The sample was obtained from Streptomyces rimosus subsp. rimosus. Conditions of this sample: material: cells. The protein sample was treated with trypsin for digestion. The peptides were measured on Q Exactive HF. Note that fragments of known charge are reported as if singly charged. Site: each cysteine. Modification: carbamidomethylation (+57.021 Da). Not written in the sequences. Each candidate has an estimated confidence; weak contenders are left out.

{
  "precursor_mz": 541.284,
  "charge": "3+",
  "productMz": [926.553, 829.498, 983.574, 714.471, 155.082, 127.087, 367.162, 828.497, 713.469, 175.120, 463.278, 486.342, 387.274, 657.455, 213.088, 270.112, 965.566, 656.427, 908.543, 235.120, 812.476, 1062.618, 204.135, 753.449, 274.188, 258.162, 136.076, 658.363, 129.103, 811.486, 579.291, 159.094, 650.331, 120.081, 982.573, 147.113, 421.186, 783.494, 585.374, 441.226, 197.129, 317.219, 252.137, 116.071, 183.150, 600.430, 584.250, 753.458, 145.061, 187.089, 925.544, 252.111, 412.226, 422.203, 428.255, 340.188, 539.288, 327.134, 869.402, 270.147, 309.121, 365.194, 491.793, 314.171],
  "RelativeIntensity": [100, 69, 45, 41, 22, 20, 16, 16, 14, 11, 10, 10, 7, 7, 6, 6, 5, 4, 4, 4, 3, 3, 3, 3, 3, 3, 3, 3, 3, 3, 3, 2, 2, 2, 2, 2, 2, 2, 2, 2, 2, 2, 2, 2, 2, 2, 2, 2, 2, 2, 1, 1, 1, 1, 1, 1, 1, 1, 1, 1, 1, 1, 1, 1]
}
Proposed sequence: VWPHADYPPIEIGK, 90%
Theoretical neutral mass: 1620.8300 Da; Matched intensity: 5%; From protein: Catalase (bca2, A0ABY3YYN6); Position in protein: 291-304; Taxon: Streptomyces rimosus; Observed mass: 1620.830 Da; Stretches of unproven order: V1-Y7, P8-E11
Ion assignments: 147.113 = y1 +K; 204.135 = y2 +G; 317.219 = y3 +I; 753.449 = y7; 869.402 = b7; 129.103 = y1-18; 428.255 = y4-18; 365.194 = b3-18; 258.162 = a2; 136.076 = immonium Y; 159.094 = immonium W